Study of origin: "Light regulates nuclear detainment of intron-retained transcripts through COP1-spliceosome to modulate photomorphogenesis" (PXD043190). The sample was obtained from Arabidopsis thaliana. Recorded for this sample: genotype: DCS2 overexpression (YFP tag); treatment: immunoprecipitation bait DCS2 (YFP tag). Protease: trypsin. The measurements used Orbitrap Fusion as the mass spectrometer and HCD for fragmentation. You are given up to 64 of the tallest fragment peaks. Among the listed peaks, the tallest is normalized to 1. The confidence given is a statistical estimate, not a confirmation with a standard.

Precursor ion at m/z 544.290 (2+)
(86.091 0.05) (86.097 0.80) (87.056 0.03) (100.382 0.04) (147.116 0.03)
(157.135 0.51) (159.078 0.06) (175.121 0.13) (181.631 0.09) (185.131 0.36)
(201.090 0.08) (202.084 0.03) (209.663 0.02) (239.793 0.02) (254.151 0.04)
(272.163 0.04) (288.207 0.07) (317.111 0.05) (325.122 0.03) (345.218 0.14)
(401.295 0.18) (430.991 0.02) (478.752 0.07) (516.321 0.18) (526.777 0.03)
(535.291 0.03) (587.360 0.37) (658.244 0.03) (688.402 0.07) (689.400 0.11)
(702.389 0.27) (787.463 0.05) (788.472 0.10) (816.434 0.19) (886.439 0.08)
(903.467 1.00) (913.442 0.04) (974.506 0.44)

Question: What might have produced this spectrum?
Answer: IASNDADLLR
Certainty: 0.99

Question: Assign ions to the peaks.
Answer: 86.097 = imm. L/I | 87.056 = imm. N | 157.135 = a2 | 159.078 = internal AS | 175.121 = y1 | 185.131 = b2 | 202.084 = internal SN | 254.151 = b3-H2O | 272.163 = b3 | 288.207 = y2 | 401.295 = y3 | 478.752 = y9-H2O++ | 516.321 = y4 | 535.291 = prec-H2O++ | 587.360 = y5 | 702.389 = y6 | 816.434 = y7 | 886.439 = y8-NH3 | 903.467 = y8 | 974.506 = y9

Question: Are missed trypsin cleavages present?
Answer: The peptide contains none.

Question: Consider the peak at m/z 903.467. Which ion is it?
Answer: The peak at m/z 903.467 belongs to y8, i.e. the last 8 residues (SNDADLLR), charge 1+.